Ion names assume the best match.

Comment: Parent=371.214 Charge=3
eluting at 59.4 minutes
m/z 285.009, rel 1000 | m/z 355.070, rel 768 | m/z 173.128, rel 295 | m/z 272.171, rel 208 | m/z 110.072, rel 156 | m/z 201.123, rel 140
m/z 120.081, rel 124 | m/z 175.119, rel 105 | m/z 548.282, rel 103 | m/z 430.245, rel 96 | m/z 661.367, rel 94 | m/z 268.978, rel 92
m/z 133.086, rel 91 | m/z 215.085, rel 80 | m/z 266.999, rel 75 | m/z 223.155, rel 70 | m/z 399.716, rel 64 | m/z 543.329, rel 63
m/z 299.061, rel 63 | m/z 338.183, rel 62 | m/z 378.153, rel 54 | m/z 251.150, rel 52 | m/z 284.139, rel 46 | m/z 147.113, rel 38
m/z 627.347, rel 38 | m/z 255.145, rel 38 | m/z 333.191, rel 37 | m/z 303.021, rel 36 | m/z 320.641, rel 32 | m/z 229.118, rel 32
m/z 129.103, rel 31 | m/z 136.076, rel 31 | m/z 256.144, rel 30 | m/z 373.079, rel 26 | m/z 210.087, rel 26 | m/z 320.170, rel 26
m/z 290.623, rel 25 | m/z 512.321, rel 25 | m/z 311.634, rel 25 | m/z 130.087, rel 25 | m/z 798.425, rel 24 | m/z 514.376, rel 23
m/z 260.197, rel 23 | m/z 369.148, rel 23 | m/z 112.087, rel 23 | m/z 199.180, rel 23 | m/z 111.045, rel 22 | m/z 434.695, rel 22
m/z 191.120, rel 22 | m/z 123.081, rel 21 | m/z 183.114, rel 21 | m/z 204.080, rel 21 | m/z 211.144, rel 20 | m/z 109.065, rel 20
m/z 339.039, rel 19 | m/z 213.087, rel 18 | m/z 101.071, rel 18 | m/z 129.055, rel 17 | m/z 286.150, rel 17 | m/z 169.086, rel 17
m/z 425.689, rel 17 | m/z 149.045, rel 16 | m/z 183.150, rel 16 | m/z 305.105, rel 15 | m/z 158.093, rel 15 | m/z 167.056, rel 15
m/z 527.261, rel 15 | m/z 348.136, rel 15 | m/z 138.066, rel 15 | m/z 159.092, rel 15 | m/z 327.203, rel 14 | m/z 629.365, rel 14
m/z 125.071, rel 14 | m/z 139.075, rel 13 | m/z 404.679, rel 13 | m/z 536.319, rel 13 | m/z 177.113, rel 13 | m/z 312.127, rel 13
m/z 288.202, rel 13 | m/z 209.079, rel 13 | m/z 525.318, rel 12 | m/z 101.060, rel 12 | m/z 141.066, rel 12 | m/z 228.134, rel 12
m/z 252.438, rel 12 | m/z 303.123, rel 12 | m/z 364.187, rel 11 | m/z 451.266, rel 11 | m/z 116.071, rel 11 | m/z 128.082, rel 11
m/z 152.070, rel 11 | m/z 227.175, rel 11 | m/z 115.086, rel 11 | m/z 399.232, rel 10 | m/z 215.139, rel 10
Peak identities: 110.072 H immonium | 112.087 R-NH3 immonium | 120.081 F immonium | 158.093 y1-NH3 | 173.128 a2 | 175.119 y1 | 183.114 b2-H2O | 201.123 b2 | 255.145 y2-NH3 | 272.171 y2 | 320.170 internal-SLH-H2O | 338.183 internal-SLH | 399.716 y6^2 | 451.266 b4 | 527.261 internal-HIFE | 548.282 y4 | 661.367 y5 | 798.425 y6
Sequences that fit:
1) LSLHIFEPR - 0.99
Elemental formula: C52H82N14O13
Monoisotopic mass: 1110.6186 Da
Bonds covered: 6 of 8
Observed mass: 1110.620 Da
Residues whose order the peaks leave open: L1-S2, F6-E7

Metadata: Sample origin: Arabidopsis thaliana. Enzyme used for proteolysis: trypsin. Mass spectrometer: Q Exactive HF-X. Fragmentation method: HCD.